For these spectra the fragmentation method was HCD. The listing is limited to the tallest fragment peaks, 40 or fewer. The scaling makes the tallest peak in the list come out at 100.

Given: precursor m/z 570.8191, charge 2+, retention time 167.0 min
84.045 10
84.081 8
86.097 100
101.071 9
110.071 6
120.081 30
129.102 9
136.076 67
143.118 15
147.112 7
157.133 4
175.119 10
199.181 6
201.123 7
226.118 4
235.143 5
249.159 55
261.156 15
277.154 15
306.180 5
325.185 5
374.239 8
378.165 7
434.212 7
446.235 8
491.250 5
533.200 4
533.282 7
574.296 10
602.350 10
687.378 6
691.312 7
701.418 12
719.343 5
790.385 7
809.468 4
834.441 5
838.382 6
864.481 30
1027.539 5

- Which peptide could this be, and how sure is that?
  LYYVDLIGGK [almost certain, 99%]

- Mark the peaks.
  147.112,y_1
261.156,y_3
374.239,y_4
602.350,y_6
701.418,y_7
864.481,y_8
1027.539,y_9
277.154,b_2
129.102,y_1-H2O
249.159,a_2
378.165,internal YVD
491.250,internal YVDL
84.081,imm K-NH3
86.097,imm L/I
136.076,imm Y
Probably co-isolated: HAPQVADAILGNQMFTHYDR/4 at m/z 571.78, with y_1 175.119, b_4 434.212, b_5 533.282, y_5 691.312, b_7 719.343, b_8 790.385, y_6 838.382